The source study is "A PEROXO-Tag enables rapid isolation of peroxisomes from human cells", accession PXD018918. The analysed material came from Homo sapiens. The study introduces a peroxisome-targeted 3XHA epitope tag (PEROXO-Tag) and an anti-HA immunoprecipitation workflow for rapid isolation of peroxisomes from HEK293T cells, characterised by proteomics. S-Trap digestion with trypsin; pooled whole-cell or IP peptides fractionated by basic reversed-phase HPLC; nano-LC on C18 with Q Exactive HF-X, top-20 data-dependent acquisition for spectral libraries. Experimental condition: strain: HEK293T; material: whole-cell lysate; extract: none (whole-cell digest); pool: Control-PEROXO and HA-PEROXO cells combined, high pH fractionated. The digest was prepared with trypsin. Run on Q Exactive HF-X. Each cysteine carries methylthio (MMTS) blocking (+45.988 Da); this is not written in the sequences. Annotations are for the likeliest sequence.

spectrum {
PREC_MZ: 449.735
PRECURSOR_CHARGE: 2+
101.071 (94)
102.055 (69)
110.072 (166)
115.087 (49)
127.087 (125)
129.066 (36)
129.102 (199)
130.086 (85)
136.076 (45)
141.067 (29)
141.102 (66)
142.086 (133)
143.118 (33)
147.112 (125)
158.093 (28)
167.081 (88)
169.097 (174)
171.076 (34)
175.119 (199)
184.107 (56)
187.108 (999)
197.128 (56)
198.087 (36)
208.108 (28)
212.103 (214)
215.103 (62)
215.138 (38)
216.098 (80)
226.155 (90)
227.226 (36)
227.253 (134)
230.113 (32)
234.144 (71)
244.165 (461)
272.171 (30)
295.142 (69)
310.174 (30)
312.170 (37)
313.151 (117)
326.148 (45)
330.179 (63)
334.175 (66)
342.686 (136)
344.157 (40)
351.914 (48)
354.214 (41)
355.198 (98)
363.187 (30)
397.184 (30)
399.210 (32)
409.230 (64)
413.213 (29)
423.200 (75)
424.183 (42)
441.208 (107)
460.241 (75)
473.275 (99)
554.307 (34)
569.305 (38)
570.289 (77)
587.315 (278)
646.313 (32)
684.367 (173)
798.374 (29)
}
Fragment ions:
  187.108 a2
  244.165 y2
  587.315 y5
  212.103 int. PN
  129.102 y1-18
  684.367 y6
  342.686 y6^2+
  147.112 y1
  313.151 int. PNT
  441.208 int. PNTQ
  473.275 y4
  355.198 y3-17
  101.071 imm Q
  226.155 y2-18
  130.086 y1-17
  216.098 int. NT
  570.289 y5-17
  295.142 int. PNT-18
  334.175 y6-17^2+
  215.103 b2
  184.107 int. PN-28
  197.128 int. VP
  326.148 int. NTQ-18
  354.214 y3-18
  344.157 int. NTQ
  569.305 y5-18
  198.087 int. NT-18
  230.113 int. TQ
Candidate sequences:
1. DVPNTQPK	almost certain, 99%
Molecular formula: C38H63N11O14
Matched intensity: 64%
Bond coverage: 5 of 7
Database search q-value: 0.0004
Protein match: Melanoma-associated antigen D1 (MAGED1, Q9Y5V3)
Residues: 102-109
Precursor neutral mass: 897.455 Da